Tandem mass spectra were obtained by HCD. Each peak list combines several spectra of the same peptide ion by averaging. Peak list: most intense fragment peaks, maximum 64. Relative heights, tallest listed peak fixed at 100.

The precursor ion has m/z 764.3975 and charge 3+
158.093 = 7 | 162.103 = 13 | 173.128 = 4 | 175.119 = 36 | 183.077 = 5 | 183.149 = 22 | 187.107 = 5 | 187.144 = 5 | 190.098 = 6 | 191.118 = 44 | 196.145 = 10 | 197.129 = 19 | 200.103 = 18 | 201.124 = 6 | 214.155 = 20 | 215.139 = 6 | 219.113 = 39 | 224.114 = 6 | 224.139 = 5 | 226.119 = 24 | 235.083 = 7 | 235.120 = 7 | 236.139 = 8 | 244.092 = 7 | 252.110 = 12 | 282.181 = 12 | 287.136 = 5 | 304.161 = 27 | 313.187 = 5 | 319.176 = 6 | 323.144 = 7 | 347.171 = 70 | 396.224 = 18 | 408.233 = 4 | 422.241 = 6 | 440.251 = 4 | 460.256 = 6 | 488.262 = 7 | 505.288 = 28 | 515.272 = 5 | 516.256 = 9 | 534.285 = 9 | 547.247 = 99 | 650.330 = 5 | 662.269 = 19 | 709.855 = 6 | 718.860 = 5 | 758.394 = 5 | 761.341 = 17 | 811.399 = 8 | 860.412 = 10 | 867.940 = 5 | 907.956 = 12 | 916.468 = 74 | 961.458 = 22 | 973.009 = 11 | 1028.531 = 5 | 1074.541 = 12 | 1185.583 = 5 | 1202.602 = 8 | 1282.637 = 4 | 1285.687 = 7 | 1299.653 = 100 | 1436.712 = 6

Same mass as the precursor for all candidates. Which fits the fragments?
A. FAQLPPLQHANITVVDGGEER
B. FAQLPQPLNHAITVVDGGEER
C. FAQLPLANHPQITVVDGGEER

Option C. Matched ions (b and y): 14 for A, 15 for B and 20 for C.

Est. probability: 0.99
Fragment annotation:
* 1299.653 = y12
* 547.247 = y5
* 916.468 = y17²⁺
* 347.171 = b3
* 191.118 = a2
* 219.113 = b2
* 175.119 = y1
* 304.161 = y2
* 226.119 = PQ internal
* 961.458 = y9
* 662.269 = y6
* 197.129 = IT-H2O internal
* 396.224 = PLAN internal
* 200.103 = AQ internal
* 761.341 = y7
* 1074.541 = y10
* 282.181 = PLA internal
* 252.110 = NH internal
* 907.956 = y17-NH3²⁺
* 973.009 = y18²⁺
* 860.412 = y8
* 811.399 = y15²⁺
* 1202.602 = y11
* 235.120 = HP internal
* 158.093 = y1-NH3
* 323.144 = ANH internal
* 244.092 = GGE internal
* 224.114 = NH-CO internal
* 460.256 = b4
* 201.124 = TV internal
* 319.176 = a3
* 709.855 = y13-H2O²⁺
* 1436.712 = y13
* 215.139 = IT internal
* 650.330 = y12²⁺
* 1028.531 = y19-NH3²⁺
* 718.860 = y13²⁺
* 867.940 = y16²⁺
* 187.144 = IT-CO internal
* 758.394 = precursor-H2O³⁺
* 1185.583 = y11-NH3
* 313.187 = AQL internal
* 287.136 = y2-NH3
* 173.128 = TV-CO internal
* 440.251 = PQIT internal
* 1282.637 = y12-NH3